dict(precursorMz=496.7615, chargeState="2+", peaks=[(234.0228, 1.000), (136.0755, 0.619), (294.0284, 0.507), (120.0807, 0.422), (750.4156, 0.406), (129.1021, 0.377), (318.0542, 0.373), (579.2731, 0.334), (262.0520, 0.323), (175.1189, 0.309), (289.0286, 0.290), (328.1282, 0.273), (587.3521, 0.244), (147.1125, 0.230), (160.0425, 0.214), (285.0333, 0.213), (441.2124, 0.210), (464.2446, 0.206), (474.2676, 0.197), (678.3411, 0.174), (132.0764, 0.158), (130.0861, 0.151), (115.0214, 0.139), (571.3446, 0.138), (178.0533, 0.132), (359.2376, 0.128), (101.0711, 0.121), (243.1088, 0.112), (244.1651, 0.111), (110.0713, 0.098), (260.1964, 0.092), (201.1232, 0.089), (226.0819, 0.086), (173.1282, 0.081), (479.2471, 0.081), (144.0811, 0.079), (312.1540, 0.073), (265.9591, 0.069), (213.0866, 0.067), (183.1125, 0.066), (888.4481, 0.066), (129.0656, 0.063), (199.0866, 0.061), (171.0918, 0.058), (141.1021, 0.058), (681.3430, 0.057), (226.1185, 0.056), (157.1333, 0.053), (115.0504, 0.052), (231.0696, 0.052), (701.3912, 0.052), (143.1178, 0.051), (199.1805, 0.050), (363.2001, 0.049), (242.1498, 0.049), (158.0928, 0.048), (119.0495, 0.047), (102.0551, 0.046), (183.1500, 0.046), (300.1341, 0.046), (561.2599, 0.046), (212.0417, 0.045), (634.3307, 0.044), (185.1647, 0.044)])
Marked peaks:
175.12  y1 +R
359.24  y3 +AL
474.27  y4 +D
587.35  y5 +L
750.42  y6 +Y
243.11  b2 +NQ
158.09  y1-NH3
226.08  b2-NH3
101.07  Q immonium
136.08  Y immonium
Putative IDs: {"NQYLDALR": 0.98}
Precursor mass error: -0.2 ppm | Backbone bonds with an ion: 5 of 7 | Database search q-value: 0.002

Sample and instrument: The enzyme used for digestion was trypsin. The peak lists were processed by MaxQuant, which moves fragments of known charge to their 1+ m/z.